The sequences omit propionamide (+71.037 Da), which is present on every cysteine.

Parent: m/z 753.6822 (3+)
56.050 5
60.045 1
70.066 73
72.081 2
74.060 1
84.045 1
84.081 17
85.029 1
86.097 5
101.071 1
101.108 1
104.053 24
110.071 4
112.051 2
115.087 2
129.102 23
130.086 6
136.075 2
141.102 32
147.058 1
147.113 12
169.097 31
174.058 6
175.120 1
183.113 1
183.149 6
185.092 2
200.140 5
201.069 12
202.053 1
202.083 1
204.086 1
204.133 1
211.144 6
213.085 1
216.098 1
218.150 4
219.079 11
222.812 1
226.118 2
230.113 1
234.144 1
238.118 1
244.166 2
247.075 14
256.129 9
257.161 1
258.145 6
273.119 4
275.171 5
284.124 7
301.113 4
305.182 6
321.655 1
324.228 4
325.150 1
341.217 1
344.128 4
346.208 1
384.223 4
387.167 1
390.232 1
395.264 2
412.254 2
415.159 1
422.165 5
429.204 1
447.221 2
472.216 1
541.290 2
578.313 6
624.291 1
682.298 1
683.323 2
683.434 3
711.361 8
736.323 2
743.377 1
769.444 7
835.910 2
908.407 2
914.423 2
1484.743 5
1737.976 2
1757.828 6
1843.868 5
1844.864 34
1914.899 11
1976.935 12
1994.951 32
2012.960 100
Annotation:
147.113	y1
74.060	y1 2+
218.150	y2
305.182	y3
578.313	y6
1484.743	y15
835.910	y17 2+
1757.828	y18
1844.864	y19
2012.960	y21
247.075	b2
344.128	b3
415.159	b4
129.102	y1-H2O
130.086	y1-NH3
200.140	y2-H2O
914.423	y9-NH3
1994.951	y21-H2O
219.079	a2
387.167	a4
141.102	int. PA-CO
169.097	int. PA
185.092	int. DP-CO
213.085	int. DP
230.113	int. ASA
238.118	int. PAS-H2O
256.129	int. PAS
284.124	int. DPA
60.045	imm. S
70.066	imm. P
72.081	imm. V
84.045	imm. E-H2O
84.081	imm. K-NH3
101.108	imm. K
104.053	imm. M
110.071	imm. H
ID: MDPASSGEGRPVSGHTDTTASAK
Confidence: 0.90
Competing matches: none close
Molecular formula: C90H147N29O37S
Share of listed intensity explained: 74%
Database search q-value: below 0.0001
Observed mass: 2258.025 Da
Order not fixed by the main ion series: M1-D2, G7-E8, G9-D17, T18-A20

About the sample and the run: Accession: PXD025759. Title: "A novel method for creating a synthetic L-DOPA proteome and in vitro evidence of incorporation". Derived from Homo sapiens. Proteins were subjected to digestion with trypsin. The instrument was Q Exactive.